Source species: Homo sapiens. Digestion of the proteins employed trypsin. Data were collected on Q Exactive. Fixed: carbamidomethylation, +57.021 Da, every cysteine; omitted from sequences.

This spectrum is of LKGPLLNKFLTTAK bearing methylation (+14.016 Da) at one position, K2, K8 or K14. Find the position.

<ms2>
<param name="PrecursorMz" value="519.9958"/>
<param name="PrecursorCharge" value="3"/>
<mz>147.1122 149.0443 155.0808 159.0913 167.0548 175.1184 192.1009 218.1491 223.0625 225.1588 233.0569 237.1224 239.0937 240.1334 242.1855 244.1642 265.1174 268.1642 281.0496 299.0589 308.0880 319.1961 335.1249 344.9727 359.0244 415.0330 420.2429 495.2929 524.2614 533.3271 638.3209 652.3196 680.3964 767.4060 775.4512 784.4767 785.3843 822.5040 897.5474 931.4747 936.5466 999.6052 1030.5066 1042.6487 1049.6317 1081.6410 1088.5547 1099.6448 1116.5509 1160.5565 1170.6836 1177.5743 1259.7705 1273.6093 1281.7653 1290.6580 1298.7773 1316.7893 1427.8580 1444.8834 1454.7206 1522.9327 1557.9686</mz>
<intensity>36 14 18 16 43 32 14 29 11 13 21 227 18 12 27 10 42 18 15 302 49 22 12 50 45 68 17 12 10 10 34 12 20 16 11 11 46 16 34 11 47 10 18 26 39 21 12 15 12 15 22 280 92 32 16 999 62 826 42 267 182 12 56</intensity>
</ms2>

The modification is placed on K8, which gives LKGPLLNK[Methyl]FLTTAK. K8, not K2, is consistent with y(8) at 936.5466, y(11) at 1259.7705 and y(12) at 1316.7893. Localization to K8 is in line with y(1) at 147.1122, y(2) at 218.1491 and y(3) at 319.1961; localization to K14 is not.

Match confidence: 90%
Assigned peaks:
* 147.11 = y(1) +K
* 218.15 = y(2) +A
* 319.20 = y(3) +T
* 420.24 = y(4) +T
* 533.33 = y(5) +L
* 680.40 = y(6) +F
* 822.50 = y(7) +K[Methyl]
* 936.55 = y(8) +N
* 1049.63 = y(9) +L
* 1259.77 = y(11) +PL
* 1316.79 = y(12) +G
* 1444.88 = y(13) +K
* 242.19 = b(2) +LK
* 1298.78 = y(12)-H2O
* 1427.86 = y(13)-NH3
* 225.16 = b(2)-NH3
* 1557.97 = parent
* 268.16 = GPL internal